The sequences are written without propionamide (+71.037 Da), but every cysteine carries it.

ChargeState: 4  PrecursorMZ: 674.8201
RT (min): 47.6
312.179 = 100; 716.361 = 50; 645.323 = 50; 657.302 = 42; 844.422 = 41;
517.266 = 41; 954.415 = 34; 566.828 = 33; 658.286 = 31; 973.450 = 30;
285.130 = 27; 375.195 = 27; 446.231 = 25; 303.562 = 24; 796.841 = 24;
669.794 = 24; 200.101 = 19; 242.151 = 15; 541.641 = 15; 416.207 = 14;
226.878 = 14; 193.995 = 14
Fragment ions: y3 = 375.195, y4 = 446.231, y5 = 517.266, y6 = 645.323, y7 = 716.361, y8 = 844.422, y9 = 973.450, b9 = 954.415, b13++ = 669.794, b16-H2O++ = 796.841, int(QA) = 200.101
Candidates, best first:
- M(ox)AEIGEHVAPSEAANSLEQAQAAAER, probability 0.90
Mods: oxidation on M1 | Monoisotopic mass: 2695.2508 Da | Cleavages seen: 9 of 25 | Protein's organism: Bos taurus

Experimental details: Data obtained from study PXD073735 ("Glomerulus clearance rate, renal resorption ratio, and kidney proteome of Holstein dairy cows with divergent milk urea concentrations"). The sample was taken from Bos taurus. Conditions of this sample: strain: German Holstein; material: kidney cortex and medulla; medium: total mixed ration, 15% crude protein. Enzymatic digestion was performed using trypsin. The peptides were measured on Q Exactive HF.